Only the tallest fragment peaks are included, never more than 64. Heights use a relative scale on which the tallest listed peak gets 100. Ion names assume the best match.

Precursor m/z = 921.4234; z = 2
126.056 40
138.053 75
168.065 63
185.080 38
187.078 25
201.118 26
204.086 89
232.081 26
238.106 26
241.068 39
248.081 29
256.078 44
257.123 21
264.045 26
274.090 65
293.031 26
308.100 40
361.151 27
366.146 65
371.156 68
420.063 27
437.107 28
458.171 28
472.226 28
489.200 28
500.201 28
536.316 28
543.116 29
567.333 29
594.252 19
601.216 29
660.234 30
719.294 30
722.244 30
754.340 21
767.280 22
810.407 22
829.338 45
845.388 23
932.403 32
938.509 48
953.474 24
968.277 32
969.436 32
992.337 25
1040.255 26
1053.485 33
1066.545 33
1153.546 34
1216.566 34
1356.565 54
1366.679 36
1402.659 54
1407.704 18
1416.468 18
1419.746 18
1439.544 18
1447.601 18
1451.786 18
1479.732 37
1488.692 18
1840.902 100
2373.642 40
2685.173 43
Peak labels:
248.08,y2 +DN
719.29,y6
567.33,b6
810.41,b8 +EN
938.51,b9 +Q
1066.55,b10 +Q
1366.68,b13 +GQD
1479.73,b14 +I
458.17,y4-18
1356.57,y12-18
Putative peptide: LPVGTVENQQGQDIDDN
Estimated confidence: 0.90
Competing matches: none
Modified residues: none

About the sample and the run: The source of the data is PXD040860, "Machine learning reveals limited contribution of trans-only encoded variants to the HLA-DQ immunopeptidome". Species sampled: Homo sapiens. Experimental condition: run type: fraction series; strain: IHW09052; material: HLA-homozygous B lymphoblastoid cells; medium: RPMI with 15% fetal bovine serum and sodium pyruvate; extract: HLA-DQ-bound peptides (SPVL3 antibody affinity eluate); fraction: RP-HPLC fraction 18. No protease digestion was performed before the peptides were measured. Acquisition instrument: TripleTOF 5600.